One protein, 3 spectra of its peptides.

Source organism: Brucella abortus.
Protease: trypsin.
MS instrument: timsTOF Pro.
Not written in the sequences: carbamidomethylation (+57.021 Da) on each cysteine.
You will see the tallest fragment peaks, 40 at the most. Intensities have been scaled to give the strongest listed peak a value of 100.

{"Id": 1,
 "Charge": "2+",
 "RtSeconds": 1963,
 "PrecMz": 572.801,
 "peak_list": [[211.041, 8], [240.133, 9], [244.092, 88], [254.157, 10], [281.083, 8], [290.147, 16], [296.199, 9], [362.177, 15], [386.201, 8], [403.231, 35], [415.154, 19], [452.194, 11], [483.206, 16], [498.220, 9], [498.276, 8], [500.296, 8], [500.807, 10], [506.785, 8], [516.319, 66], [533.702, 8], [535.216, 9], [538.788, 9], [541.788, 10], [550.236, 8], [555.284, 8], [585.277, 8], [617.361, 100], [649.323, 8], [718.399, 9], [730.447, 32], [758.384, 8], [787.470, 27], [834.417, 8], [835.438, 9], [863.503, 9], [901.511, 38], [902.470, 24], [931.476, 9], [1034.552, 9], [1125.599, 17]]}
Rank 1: DQNGLTILDR
Match confidence: very high
Fragment annotation: 290.147 [y(2)] | 403.231 [y(3)] | 516.319 [y(4)] | 617.361 [y(5)] | 730.447 [y(6)] | 787.470 [y(7)] | 901.511 [y(8)] | 244.092 [b(2)] | 415.154 [b(4)] | 386.201 [y(3)-NH3]

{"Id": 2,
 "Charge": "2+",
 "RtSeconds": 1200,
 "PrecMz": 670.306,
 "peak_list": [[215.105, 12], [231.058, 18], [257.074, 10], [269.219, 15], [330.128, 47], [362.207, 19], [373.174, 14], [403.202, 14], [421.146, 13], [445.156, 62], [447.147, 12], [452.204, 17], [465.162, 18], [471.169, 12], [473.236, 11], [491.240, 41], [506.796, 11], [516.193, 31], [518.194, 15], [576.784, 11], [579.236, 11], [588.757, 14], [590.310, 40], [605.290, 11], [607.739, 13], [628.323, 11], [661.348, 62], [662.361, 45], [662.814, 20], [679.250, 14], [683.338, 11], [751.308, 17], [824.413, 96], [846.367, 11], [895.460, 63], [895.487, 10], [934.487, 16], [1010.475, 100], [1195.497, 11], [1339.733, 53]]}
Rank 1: DDVDAYAVESQK
Match confidence: very high
Fragment annotation: 362.207 [y(3)] | 491.240 [y(4)] | 590.310 [y(5)] | 661.348 [y(6)] | 824.413 [y(7)] | 895.460 [y(8)] | 1010.475 [y(9)] | 231.058 [b(2)] | 330.128 [b(3)] | 445.156 [b(4)] | 516.193 [b(5)] | 679.250 [b(6)] | 473.236 [y(4)-H2O]

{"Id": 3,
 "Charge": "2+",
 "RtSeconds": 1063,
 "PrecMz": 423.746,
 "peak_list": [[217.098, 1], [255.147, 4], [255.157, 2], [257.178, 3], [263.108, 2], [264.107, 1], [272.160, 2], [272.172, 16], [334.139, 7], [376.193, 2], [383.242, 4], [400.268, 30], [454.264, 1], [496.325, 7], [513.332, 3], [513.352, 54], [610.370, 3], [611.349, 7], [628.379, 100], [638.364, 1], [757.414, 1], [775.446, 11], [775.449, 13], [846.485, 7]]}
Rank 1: AFDIKPR
Match confidence: very high
Fragment annotation: 272.172 [y(2)] | 400.268 [y(3)] | 513.352 [y(4)] | 257.178 [y(4)++] | 628.379 [y(5)] | 775.446 [y(6)] | 334.139 [b(3)] | 255.147 [y(2)-NH3] | 383.242 [y(3)-NH3] | 496.325 [y(4)-NH3] | 610.370 [y(5)-H2O] | 611.349 [y(5)-NH3] | 846.485 [parent] | 454.264 [internal-DIKP]

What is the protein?
Hypothetical fatty oxidation complex, beta subunit (BruAb2_0438, Q578S2).

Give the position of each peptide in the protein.
DDVDAYAVESQK (164-175), DQNGLTILDR (195-204), AFDIKPR (276-282).

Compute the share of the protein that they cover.
29 of 402 residues covered (7%).